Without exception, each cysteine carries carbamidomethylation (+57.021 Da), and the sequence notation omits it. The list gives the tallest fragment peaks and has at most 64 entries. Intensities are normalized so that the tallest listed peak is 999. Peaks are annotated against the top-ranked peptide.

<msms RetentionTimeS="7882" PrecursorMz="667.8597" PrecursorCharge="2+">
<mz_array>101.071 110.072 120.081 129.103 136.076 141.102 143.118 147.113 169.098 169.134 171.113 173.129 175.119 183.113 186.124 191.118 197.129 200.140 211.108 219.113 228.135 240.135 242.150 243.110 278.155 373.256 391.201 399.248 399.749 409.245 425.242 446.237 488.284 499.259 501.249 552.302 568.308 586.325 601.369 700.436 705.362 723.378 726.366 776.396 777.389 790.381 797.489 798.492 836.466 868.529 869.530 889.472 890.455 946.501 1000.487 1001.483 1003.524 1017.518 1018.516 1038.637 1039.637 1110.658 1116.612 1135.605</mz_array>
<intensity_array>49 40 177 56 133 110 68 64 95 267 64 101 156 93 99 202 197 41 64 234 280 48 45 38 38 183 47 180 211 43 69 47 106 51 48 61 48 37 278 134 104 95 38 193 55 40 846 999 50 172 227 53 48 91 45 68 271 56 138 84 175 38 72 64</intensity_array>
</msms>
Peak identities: 147.113 (y1) | 278.155 (y2) | 705.362 (y6) | 776.396 (y7) | 889.472 (y8) | 946.501 (y9) | 1003.524 (y10) | 1116.612 (y11) | 219.113 (b2) | 446.237 (b5) | 129.103 (y1-18) | 191.118 (a2) | 101.071 (Q immonium) | 120.081 (F immonium)
Best hit: AFIGGLAAQEVMK - very high
Formula: C60H99N15O17S
Monoisotopic mass: 1333.7064 Da
Precursor error: -1.2 ppm
Cleavages seen: 8 of 12
Termini: one end was not made by the enzyme
Order not fixed by the main ion series: A1-F2, A8-V11

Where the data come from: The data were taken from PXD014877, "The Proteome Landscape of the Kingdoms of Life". Peptides were produced with trypsin as the protease. Peptides were fragmented with HCD and the spectra were recorded on Q Exactive.